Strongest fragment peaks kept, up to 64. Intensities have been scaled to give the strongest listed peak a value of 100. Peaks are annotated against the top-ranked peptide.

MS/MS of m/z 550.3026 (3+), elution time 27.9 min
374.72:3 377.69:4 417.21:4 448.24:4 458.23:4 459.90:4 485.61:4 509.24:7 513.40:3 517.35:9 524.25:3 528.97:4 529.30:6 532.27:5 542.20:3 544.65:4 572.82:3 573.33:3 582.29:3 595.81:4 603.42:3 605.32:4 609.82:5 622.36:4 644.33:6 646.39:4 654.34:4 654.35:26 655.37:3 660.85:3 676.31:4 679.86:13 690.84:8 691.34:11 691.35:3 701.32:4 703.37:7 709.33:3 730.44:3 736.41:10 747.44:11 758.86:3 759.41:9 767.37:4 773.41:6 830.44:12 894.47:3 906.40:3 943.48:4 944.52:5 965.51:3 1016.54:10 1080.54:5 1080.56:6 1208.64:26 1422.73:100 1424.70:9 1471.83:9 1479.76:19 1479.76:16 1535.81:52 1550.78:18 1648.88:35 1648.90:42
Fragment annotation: 517.35 y4; 646.39 y5; 747.44 y6; 894.47 y7; 965.51 y8; 1080.54 y9; 1208.64 y10; 654.35 y11^2; 1422.73 y12; 1535.81 y13; 1016.54 y9-CH4SO; 595.81 y10-H2O^2; 622.36 y11-CH4SO^2; 703.37 y12-NH3^2; 1471.83 y13-CH4SO; 759.41 y13-H2O^2; 528.97 precursor-CH4SO^3; 1648.90 precursor; 458.23 DVKD internal; 529.30 precursor-CH4SO^3 M+1
Proposed peptide: ILDVKDAM(ox)TETLKR (99%)
Mods: oxidation on M8; Elemental formula: C70H125N19O24S; Monoisotopic mass: 1647.8866 Da; Mass error: -0.4 ppm; Explained intensity: 54%

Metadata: The sample analysed here came from Chryseobacterium nematophagum. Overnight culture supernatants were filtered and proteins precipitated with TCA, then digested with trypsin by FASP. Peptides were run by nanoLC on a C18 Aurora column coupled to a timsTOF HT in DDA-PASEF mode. Conditions of this sample: material: culture supernatant (secreted proteins); genotype: wild type; time: overnight culture; extract: TCA precipitation. Protease: trypsin. Acquisition instrument: timsTOF HT.